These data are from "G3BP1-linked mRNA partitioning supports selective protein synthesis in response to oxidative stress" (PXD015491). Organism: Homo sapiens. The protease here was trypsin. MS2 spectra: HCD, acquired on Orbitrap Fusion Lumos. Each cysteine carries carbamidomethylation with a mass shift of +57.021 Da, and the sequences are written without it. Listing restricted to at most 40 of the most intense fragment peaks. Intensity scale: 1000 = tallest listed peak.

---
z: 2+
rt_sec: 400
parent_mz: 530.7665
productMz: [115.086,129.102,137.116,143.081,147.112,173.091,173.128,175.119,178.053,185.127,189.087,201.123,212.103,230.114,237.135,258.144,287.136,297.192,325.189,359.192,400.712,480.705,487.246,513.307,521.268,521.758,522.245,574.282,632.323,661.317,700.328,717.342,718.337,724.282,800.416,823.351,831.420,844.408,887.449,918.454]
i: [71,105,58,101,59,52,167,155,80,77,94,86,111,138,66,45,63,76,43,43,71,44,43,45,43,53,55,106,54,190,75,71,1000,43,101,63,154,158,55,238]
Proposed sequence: AASLGSSQSSR[Label:13C(6)15N(4)] 0.99
Modifications: a heavy SILAC label on R11 | Molecular formula: C34[13C]6H71N11[15N]4O18 | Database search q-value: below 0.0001 | From protein: Isoform 5 of Calpastatin (CAST, P20810-5) | Protein positions: 49-59 | Protein's organism: Homo sapiens | Neutral mass: 1059.518 Da
Peak annotations: y7 at 718.337, y9 at 918.454, y6 at 661.317, internal SL-CO at 173.128, y8 at 831.420, b3 at 230.114, b3-H2O at 212.103, b7 at 574.282, b2 at 143.081, internal SL at 201.123, y1 at 185.127, y7-H2O at 700.328, a2 at 115.086, precursor-H2O++ at 521.758, internal SLG at 258.144, b6 at 487.246, b4-H2O at 325.189, y3 at 359.192